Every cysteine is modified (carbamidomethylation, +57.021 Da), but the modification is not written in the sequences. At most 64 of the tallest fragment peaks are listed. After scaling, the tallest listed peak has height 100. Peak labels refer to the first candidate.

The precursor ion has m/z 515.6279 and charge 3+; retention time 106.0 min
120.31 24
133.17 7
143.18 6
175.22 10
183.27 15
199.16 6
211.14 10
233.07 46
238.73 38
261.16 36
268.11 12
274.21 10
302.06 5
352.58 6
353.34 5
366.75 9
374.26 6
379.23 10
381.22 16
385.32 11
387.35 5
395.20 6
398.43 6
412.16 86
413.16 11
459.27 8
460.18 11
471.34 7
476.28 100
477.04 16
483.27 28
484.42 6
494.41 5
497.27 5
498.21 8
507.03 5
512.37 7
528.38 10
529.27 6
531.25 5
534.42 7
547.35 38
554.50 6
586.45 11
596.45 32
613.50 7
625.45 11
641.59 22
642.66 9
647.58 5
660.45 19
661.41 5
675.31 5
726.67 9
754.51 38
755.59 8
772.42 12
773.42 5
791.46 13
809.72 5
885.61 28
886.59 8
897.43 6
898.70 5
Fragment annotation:
  175.22 y1
  379.23 y3
  476.28 y4
  238.73 y4++
  547.35 y5
  274.21 y5++
  660.45 y6
  791.46 y7
  586.45 y11++
  261.16 b2
  374.26 b3
  471.34 b4
  641.59 b6
  754.51 b7
  885.61 b8
  459.27 y4-NH3
  613.50 a6
  642.66 b6 isotope
  661.41 y6 isotope
  755.59 b7 isotope
  886.59 b8 isotope
Peptide: FLLPLGLMLAPGM(ox)R - high, 99%
Molecular formula: C72H121N17O16S2; Precursor error: +0.0 ppm; Intensity explained: 46%; Cleavages seen: 10 of 13; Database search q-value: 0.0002; Protein: Invasion-associated locus B family protein (BK022_24090, A0A1S1P127); Position in protein: 133-146; Order taken from the database: F1-L2, L5-G6, G12-M13

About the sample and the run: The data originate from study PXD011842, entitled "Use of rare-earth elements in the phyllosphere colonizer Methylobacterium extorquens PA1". The sample is from Methylorubrum extorquens PA1. Experimental condition: strain: PA1; material: bacterial cells. Digest: trypsin. Mass spectrometer: Orbitrap Fusion. Fragmentation method: HCD. MS2 resolution: low (0.5 m/z tolerance).